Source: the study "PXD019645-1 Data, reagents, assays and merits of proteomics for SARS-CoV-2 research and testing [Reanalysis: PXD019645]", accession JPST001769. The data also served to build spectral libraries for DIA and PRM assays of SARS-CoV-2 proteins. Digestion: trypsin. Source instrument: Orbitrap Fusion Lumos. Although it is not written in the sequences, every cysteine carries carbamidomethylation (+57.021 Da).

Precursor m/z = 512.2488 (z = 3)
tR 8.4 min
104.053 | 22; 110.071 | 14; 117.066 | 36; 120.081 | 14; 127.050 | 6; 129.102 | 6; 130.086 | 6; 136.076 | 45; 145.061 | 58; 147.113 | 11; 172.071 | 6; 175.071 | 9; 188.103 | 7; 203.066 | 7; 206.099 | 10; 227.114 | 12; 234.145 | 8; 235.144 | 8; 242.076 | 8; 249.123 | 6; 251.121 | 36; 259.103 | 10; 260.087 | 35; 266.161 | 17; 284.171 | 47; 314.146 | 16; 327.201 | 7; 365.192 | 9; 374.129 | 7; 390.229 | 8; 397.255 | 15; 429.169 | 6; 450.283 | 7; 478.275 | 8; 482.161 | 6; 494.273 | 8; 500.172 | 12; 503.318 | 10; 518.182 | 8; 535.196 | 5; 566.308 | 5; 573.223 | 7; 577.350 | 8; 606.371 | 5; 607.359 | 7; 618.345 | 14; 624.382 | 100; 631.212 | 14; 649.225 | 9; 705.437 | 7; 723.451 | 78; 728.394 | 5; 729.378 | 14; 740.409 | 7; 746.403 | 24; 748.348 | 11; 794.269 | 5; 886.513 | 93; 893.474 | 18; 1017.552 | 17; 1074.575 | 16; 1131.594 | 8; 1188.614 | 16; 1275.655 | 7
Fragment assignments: {"147.113": "y1", "284.171": "y2", "397.255": "y3", "624.382": "y5", "723.451": "y6", "886.513": "y7", "1017.552": "y8", "1074.575": "y9", "1131.594": "y10", "1188.614": "y11", "1275.655": "y12", "145.061": "b2", "260.087": "b3", "518.182": "b7", "649.225": "b8", "129.102": "y1-H2O", "130.086": "y1-NH3", "266.161": "y2-H2O", "494.273": "y4-NH3", "607.359": "y5-NH3", "127.050": "b2-H2O", "242.076": "b3-H2O", "500.172": "b7-H2O", "631.212": "b8-H2O", "794.269": "b9-H2O", "117.066": "a2", "172.071": "internal GGG", "175.071": "internal DS-CO", "203.066": "internal DS", "259.103": "internal SGGG", "327.201": "internal VIN", "365.192": "internal NLH", "478.275": "internal INLH", "104.053": "immonium M", "110.071": "immonium H", "136.076": "immonium Y"}
Assignment: SGDSGGGMYVINLHK - high, 99%
Elemental formula: C65H103N19O22S
Explained intensity: 73%
Bond coverage: 12 of 14
Stretches of unproven order: S1-G2, I11-N12